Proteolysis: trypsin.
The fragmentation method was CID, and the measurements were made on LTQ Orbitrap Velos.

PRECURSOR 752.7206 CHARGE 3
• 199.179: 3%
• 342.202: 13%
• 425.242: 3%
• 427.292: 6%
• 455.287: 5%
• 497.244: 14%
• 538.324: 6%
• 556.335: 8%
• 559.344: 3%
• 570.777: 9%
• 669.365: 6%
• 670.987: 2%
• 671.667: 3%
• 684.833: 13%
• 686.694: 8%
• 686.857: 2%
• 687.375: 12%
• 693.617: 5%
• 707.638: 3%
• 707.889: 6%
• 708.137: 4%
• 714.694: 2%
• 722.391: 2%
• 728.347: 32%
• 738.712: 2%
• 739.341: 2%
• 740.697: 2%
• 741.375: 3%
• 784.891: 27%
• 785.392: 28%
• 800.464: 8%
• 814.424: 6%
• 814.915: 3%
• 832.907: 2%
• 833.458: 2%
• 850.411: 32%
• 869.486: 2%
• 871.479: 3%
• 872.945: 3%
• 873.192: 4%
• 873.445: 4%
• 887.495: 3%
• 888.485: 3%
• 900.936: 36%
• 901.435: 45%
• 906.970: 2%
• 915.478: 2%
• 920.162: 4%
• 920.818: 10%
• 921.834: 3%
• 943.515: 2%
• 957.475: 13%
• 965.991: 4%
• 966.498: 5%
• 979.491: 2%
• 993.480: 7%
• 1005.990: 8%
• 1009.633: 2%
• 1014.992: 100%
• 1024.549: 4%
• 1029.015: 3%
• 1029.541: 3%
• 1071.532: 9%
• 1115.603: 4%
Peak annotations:
| m/z | ion |
|---|---|
| 993.480 | y9 |
| 497.244 | y9++ |
| 570.777 | y10++ +F |
| 684.833 | y12++ +DI |
| 728.347 | y13++ +S |
| 784.891 | y14++ +L |
| 850.411 | y15++ +M |
| 900.936 | y16++ +T |
| 957.475 | y17++ +L |
| 1014.992 | y18++ +D |
| 1071.532 | y19++ +L |
| 714.694 | y19+++ |
| 342.202 | b3 +ILD |
| 455.287 | b4 +L |
| 556.335 | b5 +T |
| 687.375 | b6 +M |
| 800.464 | b7 +L |
| 887.495 | b8 +S |
| 1115.603 | b10 +DI |
| 1005.990 | y18-H2O++ |
| 538.324 | b5-H2O |
| 669.365 | b6-H2O |
| 869.486 | b8-H2O |
| 199.179 | a2 |
| 427.292 | a4 |
| 785.392 | y14++ iso1 |
| 901.435 | y16++ iso1 |
Proposed peptides:
1. ILDLTMLSDIFPTGYHGAYK isolated at M+1 [0.99]
Modified residues: none; Chemical formula: C105H159N23O30S; Theoretical neutral mass: 2254.1344 Da; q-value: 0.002; Observed mass: 2255.140 Da (M+1 peak)